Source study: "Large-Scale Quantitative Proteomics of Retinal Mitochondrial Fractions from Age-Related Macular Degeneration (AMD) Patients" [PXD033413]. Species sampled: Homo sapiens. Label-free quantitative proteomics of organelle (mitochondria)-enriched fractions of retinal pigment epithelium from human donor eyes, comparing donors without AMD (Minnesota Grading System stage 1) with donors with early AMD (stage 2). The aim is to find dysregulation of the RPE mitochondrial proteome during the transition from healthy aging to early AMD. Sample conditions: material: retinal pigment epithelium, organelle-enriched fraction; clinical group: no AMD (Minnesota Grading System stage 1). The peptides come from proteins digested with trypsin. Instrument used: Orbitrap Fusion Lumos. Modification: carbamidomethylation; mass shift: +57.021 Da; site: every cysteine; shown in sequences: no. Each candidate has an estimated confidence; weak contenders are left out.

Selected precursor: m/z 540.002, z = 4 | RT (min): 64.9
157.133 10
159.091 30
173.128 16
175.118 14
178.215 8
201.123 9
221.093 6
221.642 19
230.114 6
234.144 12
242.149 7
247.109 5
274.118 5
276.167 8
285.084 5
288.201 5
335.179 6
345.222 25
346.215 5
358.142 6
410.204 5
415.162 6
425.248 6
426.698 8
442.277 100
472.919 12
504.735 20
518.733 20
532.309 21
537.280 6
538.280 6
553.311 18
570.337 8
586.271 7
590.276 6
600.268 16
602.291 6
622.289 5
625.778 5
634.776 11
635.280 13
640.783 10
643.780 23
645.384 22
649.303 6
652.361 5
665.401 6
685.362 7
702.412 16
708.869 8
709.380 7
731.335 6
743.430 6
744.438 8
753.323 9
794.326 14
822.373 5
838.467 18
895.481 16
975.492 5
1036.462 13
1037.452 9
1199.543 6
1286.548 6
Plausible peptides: {"SQHERDPWYSWDQPGLR": "almost certain"}
PTMs: none; Calculated monoisotopic mass: 2155.9824 Da; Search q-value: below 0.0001; Taxon: Homo sapiens; Stretches of unproven order: S1-H3, E4-D6, P7-W8
Peak identities: y1+ +R = 175.118 | y2+ +L = 288.201 | y3+ +G = 345.222 | y4+ +P = 442.277 | y4++ = 221.642 | y5+ +Q = 570.337 | y6+ +D = 685.362 | y14+++ = 602.291 | b6+ = 753.323 | b8+ +PW = 1036.462 | b8++ = 518.733 | b9+ +Y = 1199.543 | b9++ = 600.268 | b10+ +S = 1286.548 | b10++ = 643.780 | b12++ +WD = 794.326 | y4-NH3+ = 425.248 | y5-NH3+ = 553.311 | b10-H2O++ = 634.776 | b10-NH3++ = 635.280 | internal SW = 274.118 | imm(W) = 159.091